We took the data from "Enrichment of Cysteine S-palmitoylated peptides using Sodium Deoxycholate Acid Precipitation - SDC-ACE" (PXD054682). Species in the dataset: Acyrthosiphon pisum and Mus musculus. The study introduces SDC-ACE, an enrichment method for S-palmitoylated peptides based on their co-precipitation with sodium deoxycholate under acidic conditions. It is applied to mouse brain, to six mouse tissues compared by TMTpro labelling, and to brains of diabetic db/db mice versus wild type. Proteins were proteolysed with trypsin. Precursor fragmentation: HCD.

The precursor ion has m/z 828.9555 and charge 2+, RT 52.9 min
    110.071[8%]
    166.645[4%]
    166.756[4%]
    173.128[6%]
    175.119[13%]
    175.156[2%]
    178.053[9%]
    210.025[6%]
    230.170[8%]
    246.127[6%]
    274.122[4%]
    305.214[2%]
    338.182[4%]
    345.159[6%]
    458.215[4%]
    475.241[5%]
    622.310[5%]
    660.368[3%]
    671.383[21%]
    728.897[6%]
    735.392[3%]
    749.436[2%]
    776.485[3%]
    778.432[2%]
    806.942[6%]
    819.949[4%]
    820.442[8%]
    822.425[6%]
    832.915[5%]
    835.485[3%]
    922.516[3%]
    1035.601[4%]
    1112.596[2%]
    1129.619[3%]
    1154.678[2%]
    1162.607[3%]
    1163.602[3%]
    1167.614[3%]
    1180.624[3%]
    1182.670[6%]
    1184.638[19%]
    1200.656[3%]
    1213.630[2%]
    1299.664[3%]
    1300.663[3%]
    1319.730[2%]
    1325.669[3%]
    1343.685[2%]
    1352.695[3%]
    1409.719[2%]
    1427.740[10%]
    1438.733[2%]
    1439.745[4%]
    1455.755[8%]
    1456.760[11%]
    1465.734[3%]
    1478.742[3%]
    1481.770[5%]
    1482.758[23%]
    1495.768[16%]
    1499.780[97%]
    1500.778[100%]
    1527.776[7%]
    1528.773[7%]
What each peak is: 175.12 (y1); 338.18 (y2); 475.24 (y3); 622.31 (y4); 735.39 (y5); 822.43 (y6); 671.38 (y8++); 728.90 (y9++); 778.43 (y10++); 835.49 (b5); 922.52 (b6); 1035.60 (b7); 1182.67 (b8); 1319.73 (b9); 660.37 (b9++); 458.22 (y3-NH3); 173.13 (a2); 1154.68 (a8); 819.95 (prec-H2O++); 820.44 (prec-NH3++); 110.07 (immonium H); 305.21 (whole tag)
Candidates:
#1 TVDSK[TMTpro]SLFHYR (confidence 0.99)
Mods: a TMTpro tag on K5; Mass error: +0.5 ppm; Intensity explained: 22%; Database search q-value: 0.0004; Protein match: Carbamoyl-phosphate synthase [ammonia], mitochondrial (Cps1, Q8C196); Taxon: Mus musculus; Neutral mass: 1655.896 Da; Stretches of unproven order: S4-K5